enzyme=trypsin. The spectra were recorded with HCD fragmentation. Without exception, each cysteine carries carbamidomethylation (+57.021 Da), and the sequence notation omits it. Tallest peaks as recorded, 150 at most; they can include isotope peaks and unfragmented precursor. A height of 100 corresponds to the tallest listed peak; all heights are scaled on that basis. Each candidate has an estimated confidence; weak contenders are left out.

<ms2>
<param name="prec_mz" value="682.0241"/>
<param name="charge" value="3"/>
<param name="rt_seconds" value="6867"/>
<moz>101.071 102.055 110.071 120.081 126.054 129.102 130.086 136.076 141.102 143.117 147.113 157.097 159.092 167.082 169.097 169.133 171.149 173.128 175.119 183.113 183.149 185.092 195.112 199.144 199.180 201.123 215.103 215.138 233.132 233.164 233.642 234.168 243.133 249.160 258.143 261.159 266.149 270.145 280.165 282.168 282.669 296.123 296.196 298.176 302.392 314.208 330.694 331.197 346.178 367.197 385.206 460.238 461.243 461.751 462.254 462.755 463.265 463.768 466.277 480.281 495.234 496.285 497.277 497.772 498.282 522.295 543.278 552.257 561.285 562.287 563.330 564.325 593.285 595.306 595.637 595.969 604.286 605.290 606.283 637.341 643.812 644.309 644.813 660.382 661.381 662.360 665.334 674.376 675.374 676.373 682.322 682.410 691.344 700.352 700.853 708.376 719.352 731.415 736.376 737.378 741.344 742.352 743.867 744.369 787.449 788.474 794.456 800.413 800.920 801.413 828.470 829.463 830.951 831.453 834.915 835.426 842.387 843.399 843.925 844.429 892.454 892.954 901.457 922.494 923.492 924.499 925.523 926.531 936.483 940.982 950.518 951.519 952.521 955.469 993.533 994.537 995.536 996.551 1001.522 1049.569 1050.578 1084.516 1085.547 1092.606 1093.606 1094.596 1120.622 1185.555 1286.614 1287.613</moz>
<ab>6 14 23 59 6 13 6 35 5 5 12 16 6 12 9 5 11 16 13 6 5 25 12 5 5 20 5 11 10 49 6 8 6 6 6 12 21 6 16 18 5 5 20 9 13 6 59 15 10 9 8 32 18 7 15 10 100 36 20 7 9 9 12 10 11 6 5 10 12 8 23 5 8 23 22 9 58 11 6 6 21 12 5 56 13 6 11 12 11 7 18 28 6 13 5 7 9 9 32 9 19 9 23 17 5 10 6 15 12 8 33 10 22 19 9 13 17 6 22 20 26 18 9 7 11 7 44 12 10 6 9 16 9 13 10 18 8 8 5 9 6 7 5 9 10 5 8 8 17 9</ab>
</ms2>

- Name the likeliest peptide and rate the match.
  {"LFPSLSITTELTHPSNMR": "99%"}

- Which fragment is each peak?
  * 102.06 = imm(E)
* 110.07 = imm(H)
* 120.08 = imm(F)
* 175.12 = y1
* 233.16 = a2
* 234.17 = a2 isotope
* 261.16 = b2
* 280.17 = int PSL-18
* 298.18 = int PSL
* 385.21 = int PSLS
* 593.29 = y10^2
* 595.31 = y16^3
* 595.64 = y16^3 isotope
* 595.97 = y16^3 2nd isotope
* 604.29 = y5
* 605.29 = y5 isotope
* 606.28 = y5 2nd isotope
* 643.81 = y11^2
* 644.31 = y11^2 isotope
* 644.81 = y11^2 2nd isotope
* 691.34 = y12-18^2
* 700.35 = y12^2
* 700.85 = y12^2 isotope
* 741.34 = y6
* 742.35 = y6 isotope
* 743.87 = y13^2
* 744.37 = y13^2 isotope
* 800.41 = y14^2
* 800.92 = y14^2 isotope
* 801.41 = y14^2 2nd isotope
* 834.92 = y15-18^2
* 835.43 = y15-18^2 isotope
* 842.39 = y7
* 843.40 = y7 isotope
* 843.93 = y15^2
* 844.43 = y15^2 isotope
* 892.45 = y16^2
* 892.95 = y16^2 isotope
* 955.47 = y8
* 1084.52 = y9
* 1185.56 = y10
* 1286.61 = y11
* 1287.61 = y11 isotope
Likely interfering peptide: VTLAPPWNGLAPPAPPPPPR, 3+, precursor 682.38. Ions: b2 201.12, b3 314.21, y4 466.28, y5 563.33, y6 660.38, y7 731.42, y8 828.47, y9 925.52, b9 936.48, y10 996.55, b10 1049.57, b11 1120.62